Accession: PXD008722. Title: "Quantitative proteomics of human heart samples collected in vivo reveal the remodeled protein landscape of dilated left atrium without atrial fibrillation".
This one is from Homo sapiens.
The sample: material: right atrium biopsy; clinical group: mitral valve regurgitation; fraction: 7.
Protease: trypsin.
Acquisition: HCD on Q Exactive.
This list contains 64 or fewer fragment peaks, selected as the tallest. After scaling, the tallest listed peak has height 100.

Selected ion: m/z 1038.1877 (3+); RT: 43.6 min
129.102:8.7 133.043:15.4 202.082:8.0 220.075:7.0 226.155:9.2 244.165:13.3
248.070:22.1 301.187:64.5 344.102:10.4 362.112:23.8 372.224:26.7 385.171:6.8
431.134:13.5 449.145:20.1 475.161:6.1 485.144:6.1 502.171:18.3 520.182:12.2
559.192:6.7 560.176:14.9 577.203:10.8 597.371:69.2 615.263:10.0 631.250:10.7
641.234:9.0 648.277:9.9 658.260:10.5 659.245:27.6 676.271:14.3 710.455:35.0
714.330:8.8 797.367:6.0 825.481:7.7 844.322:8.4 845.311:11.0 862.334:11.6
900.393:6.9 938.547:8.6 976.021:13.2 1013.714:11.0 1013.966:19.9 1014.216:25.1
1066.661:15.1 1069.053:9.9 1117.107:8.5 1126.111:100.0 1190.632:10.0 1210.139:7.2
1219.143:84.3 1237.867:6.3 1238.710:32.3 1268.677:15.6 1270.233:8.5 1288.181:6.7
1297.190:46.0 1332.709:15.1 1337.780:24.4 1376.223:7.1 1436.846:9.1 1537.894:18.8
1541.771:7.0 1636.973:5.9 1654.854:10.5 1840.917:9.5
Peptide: C[+57.0215]SNSAGVGEPSEATEVTVVGDKLDIPKAPGK (almost certain)
PTMs: carbamidomethylation on C1 | Formula: C131H218N36O49S | Theoretical neutral mass: 3111.5394 Da | Precursor mass error: +0.6 ppm | Share of listed intensity explained: 82% | Cleavages seen: 19 of 30 | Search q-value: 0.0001 | From protein: Myomesin-1 (MYOM1, P52179) | Protein positions: 714-744 | Protein's organism: Homo sapiens | Neutral mass: 3111.541 Da
Annotated peaks: 301.187 (y3), 372.224 (y4), 597.371 (y6), 710.455 (y7), 825.481 (y8), 1066.661 (y10), 1238.710 (y12), 1337.780 (y13), 1436.846 (y14), 1537.894 (y15), 1636.973 (y16), 1126.111 (y22^2), 1190.632 (y23^2), 1219.143 (y24^2), 1268.677 (y25^2), 1297.190 (y26^2), 1332.709 (y27^2), 1376.223 (y28^2), 248.070 (b2), 362.112 (b3), 449.145 (b4), 520.182 (b5), 577.203 (b6), 676.271 (b7), 862.334 (b9), 129.102 (y1-18), 1117.107 (y22-18^2), 1210.139 (y24-18^2), 1288.181 (y26-18^2), 344.102 (b3-18), 431.134 (b4-18), 502.171 (b5-18), 559.192 (b6-18), 560.176 (b6-17), 658.260 (b7-18), 659.245 (b7-17), 844.322 (b9-18), 845.311 (b9-17), 133.043 (a1), 220.075 (a2), 648.277 (a7), 202.082 (internal SN), 226.155 (internal PK), 385.171 (internal PSEA), 615.263 (internal PSEATE)